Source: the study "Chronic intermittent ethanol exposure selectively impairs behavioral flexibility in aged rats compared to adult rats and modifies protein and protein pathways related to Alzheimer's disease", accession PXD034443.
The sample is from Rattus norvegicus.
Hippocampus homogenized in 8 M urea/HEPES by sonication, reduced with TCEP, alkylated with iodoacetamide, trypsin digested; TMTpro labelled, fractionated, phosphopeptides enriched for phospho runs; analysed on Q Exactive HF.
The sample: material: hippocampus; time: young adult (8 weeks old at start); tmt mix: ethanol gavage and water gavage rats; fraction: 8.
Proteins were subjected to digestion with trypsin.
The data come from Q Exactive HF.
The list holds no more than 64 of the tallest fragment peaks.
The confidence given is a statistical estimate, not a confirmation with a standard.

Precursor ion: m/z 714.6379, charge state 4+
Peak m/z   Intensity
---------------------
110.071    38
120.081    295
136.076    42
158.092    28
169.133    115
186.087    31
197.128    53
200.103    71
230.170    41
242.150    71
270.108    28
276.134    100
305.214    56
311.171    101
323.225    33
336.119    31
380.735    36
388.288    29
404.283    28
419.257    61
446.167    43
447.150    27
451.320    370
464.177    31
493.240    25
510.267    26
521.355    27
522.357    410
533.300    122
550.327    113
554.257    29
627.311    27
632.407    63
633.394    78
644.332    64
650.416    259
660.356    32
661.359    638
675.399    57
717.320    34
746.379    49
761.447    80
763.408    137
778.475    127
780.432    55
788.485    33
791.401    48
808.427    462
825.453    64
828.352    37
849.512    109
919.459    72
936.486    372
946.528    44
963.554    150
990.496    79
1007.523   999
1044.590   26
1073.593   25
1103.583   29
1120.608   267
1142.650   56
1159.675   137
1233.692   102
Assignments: F immonium (120.08), Y immonium (136.08), int NA-CO (158.09), int PV-CO (169.13), int NA (186.09), int PV (197.13), int QA (200.10), int LQ (242.15), int GDP (270.11), int QF (276.13), whole tag (305.21), int PVN (311.17), int YGD (336.12), b1+ (419.26), y1+ (451.32), int QYGD (464.18), int PVNAQ (510.27), y2+ (522.36), b2+ (533.30), y3-H2O+ (632.41), y3-NH3+ (633.39), b3-NH3+ (644.33), y3+ (650.42), b3+ (661.36), y4-NH3+ (761.45), y4+ (778.48), a4+ (780.43), b4-NH3+ (791.40), b4+ (808.43), y5+ (849.51), b5-NH3+ (919.46), b5+ (936.49), y6-NH3+ (946.53), y6+ (963.55), b6-NH3+ (990.50), b6+ (1007.52), b7-NH3+ (1103.58), b7+ (1120.61), y8-NH3+ (1142.65), y8+ (1159.68), b8+ (1233.69)
Top hit: [+304.2071]-NNQFQALLQYGDPVNAQQAK[+304.2071]
Conf.: confident, 99%
Formula: C114[13C]14H201N31[15N]4O38
Calculated monoisotopic mass: 2854.5223 Da
Error: +0.1 ppm
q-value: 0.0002
From protein: Polypyrimidine tract-binding protein 2 (Ptbp2, Q66H20)
Precursor neutral mass: 2854.522 Da
Order taken from the database: Q9-D12, P13-V14